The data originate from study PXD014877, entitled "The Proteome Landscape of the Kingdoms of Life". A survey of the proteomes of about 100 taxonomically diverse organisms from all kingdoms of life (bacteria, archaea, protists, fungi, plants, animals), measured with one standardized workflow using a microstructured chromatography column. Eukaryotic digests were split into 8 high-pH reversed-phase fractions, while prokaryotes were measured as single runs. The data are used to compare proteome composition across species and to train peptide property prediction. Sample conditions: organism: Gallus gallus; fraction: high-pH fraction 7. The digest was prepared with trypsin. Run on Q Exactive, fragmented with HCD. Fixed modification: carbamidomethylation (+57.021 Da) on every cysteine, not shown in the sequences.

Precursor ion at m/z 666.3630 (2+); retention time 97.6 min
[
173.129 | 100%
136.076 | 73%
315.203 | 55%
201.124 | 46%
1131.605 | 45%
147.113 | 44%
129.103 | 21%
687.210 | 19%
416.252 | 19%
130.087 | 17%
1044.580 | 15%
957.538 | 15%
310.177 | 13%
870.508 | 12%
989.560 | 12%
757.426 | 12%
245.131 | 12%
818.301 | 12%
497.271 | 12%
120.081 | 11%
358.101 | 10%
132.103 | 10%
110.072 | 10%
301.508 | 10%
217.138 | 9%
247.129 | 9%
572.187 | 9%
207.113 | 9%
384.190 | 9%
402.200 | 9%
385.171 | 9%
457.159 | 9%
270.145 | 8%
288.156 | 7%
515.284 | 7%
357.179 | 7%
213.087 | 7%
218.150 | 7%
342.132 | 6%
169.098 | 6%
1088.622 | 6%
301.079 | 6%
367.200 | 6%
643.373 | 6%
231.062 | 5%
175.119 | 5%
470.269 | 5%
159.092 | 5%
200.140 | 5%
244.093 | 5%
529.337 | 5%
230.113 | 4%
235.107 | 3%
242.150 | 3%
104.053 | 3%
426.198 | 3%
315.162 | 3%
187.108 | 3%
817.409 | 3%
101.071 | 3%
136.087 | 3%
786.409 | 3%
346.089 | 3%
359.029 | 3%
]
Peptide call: SLSSSLNNLTPAK, probability 99%
Chemical formula: C56H98N16O21
Theoretical neutral mass: 1330.7092 Da
Share of listed intensity explained: 56%
Backbone bonds with an ion: 11 of 12
From protein: Metastasis associated 1 (MTA1, A0A8V0YIL2)
Residues: 545-557
Fragment matches: a2 = 173.129 | y3 = 315.203 | b2 = 201.124 | y11 = 1131.605 | y1 = 147.113 | y1-H2O = 129.103 | y4 = 416.252 | y1-NH3 = 130.087 | y10 = 1044.580 | y9 = 957.538 | y8 = 870.508 | y7 = 757.426 | int(SSLN) = 402.200 | b3-H2O = 270.145 | b3 = 288.156 | b4-H2O = 357.179 | y2 = 218.150 | int(PA) = 169.098 | y6 = 643.373 | y9-H2O(2+) = 470.269 | y2-H2O = 200.140 | y5 = 529.337